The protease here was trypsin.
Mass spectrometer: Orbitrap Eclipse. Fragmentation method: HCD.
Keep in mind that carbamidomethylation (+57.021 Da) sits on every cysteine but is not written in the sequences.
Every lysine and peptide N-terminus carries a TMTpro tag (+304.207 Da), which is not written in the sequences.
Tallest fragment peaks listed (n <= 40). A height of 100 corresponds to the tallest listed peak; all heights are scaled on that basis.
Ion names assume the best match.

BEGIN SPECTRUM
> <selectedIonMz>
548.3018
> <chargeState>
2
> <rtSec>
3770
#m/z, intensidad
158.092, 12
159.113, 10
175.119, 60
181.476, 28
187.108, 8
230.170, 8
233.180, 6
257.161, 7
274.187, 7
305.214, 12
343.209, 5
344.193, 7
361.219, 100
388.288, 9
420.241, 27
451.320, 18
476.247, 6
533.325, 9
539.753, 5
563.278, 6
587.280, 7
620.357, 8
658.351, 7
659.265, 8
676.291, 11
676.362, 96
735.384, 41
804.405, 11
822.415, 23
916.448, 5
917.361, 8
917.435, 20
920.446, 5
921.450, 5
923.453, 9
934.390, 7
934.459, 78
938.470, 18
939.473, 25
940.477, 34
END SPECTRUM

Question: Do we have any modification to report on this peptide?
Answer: None to report.

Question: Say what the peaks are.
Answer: 158.092 y1-NH3, 159.113 internal SV-CO, 175.119 y1, 187.108 internal SV, 257.161 y2-NH3, 274.187 y2, 305.214 whole tag, 343.209 y3-H2O, 344.193 y3-NH3, 361.219 y3, 420.241 b1, 476.247 y4, 533.325 b2, 563.278 y5, 620.357 b3, 658.351 y6-H2O, 676.362 y6, 735.384 b4, 804.405 b5-H2O, 822.415 b5

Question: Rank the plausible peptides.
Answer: DLSDSVR - 99%

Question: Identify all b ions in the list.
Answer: b1, b2, b3, b4 and b5.

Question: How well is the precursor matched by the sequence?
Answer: The theoretical value, m/z 548.3019, yields a relative error of -0.2 ppm.

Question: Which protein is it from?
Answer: Uncharacterized protein KIAA0232 (Kiaa0232, Q80U59, Mus musculus), residues 442 to 448 (other genes whose proteins hold it: 2).

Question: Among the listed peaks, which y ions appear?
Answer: y1, y2, y3, y4, y5 and y6.